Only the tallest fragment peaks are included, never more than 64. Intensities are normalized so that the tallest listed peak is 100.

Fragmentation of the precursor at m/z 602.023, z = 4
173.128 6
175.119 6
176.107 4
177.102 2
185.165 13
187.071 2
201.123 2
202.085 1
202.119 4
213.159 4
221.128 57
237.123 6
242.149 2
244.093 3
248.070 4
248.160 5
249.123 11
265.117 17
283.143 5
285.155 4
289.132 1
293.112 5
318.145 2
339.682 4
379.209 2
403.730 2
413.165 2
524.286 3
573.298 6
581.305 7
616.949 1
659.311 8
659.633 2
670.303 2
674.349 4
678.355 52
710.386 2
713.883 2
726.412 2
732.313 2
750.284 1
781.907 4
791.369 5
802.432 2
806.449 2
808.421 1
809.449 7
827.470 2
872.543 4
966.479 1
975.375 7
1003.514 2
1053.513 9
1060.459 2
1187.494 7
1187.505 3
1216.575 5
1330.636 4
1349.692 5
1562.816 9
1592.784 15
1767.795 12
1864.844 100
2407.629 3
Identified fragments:
175.119	y1
187.071	GE internal
221.128	a2
248.070	SC[Carbamidomethyl] internal
249.123	b2
265.117	E[Cation:Na]I internal
289.132	C[Carbamidomethyl]K internal
293.112	YE internal
318.145	PGY internal
339.682	y6++
403.730	y7++
413.165	EPGE internal
524.286	y4
581.305	y5
659.311	y11++
678.355	y6
791.369	y13++
806.449	y7
966.479	y8
975.375	b8
1053.513	y9
1216.575	y10
1767.795	y15
1864.844	y16
Rank 1: TFYEPGEEITYSC[Carbamidomethyl]KPGYVSR with a sodium ion in place of a proton (+21.982 Da) (unlocalised)
Confidence in the match: highly likely
Could also be: n/a

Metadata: The biological material was derived from Homo sapiens. Recorded for this sample: material: cerebrospinal fluid. Digestion was done with trypsin. The spectra were recorded on Q Exactive. Fragment m/z values are singly charged equivalents where a charge could be assigned, and as recorded otherwise.